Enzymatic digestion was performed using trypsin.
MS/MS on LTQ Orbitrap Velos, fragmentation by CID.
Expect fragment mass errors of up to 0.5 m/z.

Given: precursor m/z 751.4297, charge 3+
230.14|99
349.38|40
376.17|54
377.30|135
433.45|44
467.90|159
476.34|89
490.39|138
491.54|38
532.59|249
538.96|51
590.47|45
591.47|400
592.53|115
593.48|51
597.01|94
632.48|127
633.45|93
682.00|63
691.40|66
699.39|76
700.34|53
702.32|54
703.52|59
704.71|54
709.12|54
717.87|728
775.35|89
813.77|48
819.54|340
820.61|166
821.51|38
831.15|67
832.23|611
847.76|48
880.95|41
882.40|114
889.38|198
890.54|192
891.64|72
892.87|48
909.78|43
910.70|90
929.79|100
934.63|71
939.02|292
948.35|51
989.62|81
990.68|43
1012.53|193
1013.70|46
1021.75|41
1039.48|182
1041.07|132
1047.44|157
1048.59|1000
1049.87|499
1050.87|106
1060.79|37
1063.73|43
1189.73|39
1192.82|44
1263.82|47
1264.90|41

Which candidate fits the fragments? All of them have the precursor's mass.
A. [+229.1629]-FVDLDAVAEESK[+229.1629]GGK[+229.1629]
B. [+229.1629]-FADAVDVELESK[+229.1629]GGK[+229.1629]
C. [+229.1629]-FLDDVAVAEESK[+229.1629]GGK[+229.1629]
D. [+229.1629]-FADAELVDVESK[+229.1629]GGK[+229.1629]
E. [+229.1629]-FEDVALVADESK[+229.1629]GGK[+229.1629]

Result: A, [+229.1629]-FVDLDAVAEESK[+229.1629]GGK[+229.1629]. Matches (b and y ions) = 29 for A, 13 for B, 23 for C, 13 for D and 13 for E.

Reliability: 0.99
Labelled peaks: 717.87 y10++, 591.47 b3, 819.54 b5, 939.02 b14++ or y14++, 532.59 y6++, 889.38 y13++, 820.61 b5 M+1, 467.90 y5++, 490.39 y3, 377.30 b1, 632.48 y8++, 592.53 b3 M+1, 882.40 b12++, 597.01 y7++, 910.70 b13++, 775.35 y11++, 476.34 b2, 989.62 b7, 934.63 y5, 682.00 y9++, 703.52 b11++, 847.76 y4, 1263.82 y8, 433.45 y2, 1192.82 y7, 1063.73 y6, 990.68 b7 M+1, 1264.90 y8 M+1, 349.38 a1, 1189.73 b9, 491.54 y3 M+1, 1060.79 b8